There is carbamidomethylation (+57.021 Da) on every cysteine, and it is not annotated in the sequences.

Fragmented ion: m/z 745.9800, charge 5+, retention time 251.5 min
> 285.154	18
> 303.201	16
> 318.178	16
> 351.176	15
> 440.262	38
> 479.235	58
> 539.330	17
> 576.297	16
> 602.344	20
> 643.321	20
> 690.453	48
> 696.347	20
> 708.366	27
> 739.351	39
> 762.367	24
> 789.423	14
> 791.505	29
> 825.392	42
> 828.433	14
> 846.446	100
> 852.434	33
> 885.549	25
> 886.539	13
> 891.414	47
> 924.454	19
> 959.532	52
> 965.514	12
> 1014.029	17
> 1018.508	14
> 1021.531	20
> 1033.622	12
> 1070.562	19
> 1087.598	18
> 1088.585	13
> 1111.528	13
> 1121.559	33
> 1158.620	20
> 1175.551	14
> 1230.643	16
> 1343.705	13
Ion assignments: 303.20 y3 +VGK | 440.26 y4 +H | 539.33 y5 +V | 789.42 y7 +SY | 846.45 y8 +G | 959.53 y9 +I | 1087.60 y10 +Q | 1158.62 y11 +A | 1343.71 y13 +NA | 828.43 y8-18 | 1070.56 y10-17 | 285.15 int(VNA) | 318.18 int(VAF)
Best match: GVAFFPLHIGDHVFIEEDCVVNAAQIGSYVHVGK via the M+1 peak - highly likely
PTMs: only the fixed ones | Theoretical neutral mass: 3723.8508 Da | Source protein: Dynactin subunit 5 (DCTN5, Q9BTE1) | Residues: 79-112 | Taxon: Homo sapiens | Neutral mass: 3724.864 Da (M+1 peak) | Order taken from the database: G1-V21, N22-A23, S28-Y29, V32-K34

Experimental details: Sample: Homo sapiens. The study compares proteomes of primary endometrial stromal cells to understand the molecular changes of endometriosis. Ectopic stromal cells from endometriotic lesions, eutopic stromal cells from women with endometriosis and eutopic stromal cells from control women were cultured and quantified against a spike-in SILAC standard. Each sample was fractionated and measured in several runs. Conditions of this sample: method: SILAC spike-in standard, Q Exactive LC-MS/MS. The protease here was trypsin. The method of fragmentation was HCD.